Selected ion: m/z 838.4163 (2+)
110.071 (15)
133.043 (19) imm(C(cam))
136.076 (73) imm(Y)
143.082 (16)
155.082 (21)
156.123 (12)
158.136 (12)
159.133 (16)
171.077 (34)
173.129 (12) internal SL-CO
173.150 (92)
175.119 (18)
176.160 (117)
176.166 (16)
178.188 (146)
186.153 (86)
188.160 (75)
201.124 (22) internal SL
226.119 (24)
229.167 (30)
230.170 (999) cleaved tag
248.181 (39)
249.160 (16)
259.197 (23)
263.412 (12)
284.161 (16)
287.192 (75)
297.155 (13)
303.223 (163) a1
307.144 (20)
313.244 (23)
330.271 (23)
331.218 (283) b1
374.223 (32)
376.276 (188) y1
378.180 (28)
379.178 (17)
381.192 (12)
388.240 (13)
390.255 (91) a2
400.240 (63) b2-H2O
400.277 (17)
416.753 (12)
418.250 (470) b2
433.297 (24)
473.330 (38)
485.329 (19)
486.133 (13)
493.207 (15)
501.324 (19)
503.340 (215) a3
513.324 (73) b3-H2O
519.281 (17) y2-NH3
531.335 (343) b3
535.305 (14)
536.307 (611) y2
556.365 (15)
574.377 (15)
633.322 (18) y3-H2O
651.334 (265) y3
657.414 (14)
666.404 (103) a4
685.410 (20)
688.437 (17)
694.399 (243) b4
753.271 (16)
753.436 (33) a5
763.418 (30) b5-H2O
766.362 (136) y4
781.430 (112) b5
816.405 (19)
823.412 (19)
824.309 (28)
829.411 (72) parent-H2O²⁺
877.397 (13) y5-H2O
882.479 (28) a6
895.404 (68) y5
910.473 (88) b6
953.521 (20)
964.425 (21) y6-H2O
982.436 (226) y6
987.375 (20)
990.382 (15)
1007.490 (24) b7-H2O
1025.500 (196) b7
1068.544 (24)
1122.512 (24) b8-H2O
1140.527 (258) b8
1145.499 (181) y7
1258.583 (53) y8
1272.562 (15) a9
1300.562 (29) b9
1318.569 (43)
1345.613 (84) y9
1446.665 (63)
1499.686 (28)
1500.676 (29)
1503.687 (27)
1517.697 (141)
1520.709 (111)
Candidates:
* [TMT6plex]-TSLYSEDDC[Carbamidomethyl]K[TMT6plex] - 0.99
Mass error: +0.2 ppm
Matched intensity: 75%
Backbone bonds with an ion: 9 of 9
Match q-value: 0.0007
Source protein: Acetyl-CoA carboxylase 2 (ACACB, O00763)
Residues: 1404-1413
Precursor neutral mass: 1674.818 Da
Residues the ladder does not order: none

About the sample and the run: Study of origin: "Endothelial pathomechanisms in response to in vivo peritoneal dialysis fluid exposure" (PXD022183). Origin (species): Homo sapiens. The digesting enzyme was trypsin. MS/MS on Q Exactive, fragmentation by HCD.